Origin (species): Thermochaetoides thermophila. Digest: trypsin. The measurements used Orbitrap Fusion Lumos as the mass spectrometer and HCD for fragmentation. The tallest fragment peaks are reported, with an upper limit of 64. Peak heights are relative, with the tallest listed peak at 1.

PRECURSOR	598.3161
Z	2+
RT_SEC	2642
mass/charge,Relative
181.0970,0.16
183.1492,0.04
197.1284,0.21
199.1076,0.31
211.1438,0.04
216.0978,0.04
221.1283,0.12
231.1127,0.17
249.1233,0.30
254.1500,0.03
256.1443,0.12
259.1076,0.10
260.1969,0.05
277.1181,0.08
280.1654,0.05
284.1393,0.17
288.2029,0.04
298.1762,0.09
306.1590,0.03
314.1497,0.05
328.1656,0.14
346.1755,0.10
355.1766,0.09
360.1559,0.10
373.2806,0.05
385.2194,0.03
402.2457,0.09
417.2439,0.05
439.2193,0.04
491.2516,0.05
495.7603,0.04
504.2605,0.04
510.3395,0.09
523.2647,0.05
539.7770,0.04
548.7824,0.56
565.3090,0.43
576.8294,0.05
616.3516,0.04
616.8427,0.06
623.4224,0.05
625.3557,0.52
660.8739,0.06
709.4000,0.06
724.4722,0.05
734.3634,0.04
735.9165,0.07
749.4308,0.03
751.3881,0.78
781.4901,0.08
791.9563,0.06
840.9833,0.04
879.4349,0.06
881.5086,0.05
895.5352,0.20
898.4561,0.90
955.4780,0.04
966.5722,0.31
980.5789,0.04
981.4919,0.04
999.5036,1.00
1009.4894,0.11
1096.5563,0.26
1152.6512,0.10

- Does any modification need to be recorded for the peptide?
  None.

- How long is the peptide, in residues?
  A total of 9 residues.

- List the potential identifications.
  VPTFWYNLR
Estimated confidence: 99%

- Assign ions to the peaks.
    999.50 y7
  898.46 y6
  751.39 y5
  548.78 y8²⁺
  565.31 y4
  199.11 internal-PT
  249.12 internal-TF
  1096.56 y8
  197.13 b2
  231.11 internal-TF-H2O
  181.10 internal-PT-H2O
  328.17 internal-PTF-H2O
  221.13 internal-TF-CO
  346.18 internal-PTF
  298.18 b3
  402.25 y3
  280.17 b3-H2O
  491.25 y7-H2O²⁺
  981.49 y7-H2O
  288.20 y2
  734.36 y5-NH3
  539.78 y8-H2O²⁺
  385.22 y3-NH3
Likely interfering peptide: EFTPAPWANGTIHLLK (3+, m/z 598.99): y2 260.20, b2 277.12, y3 373.28, y4 510.34, y5 623.42, y6 724.47, y7 781.49, y8 895.54, y9 966.57, y10 1152.65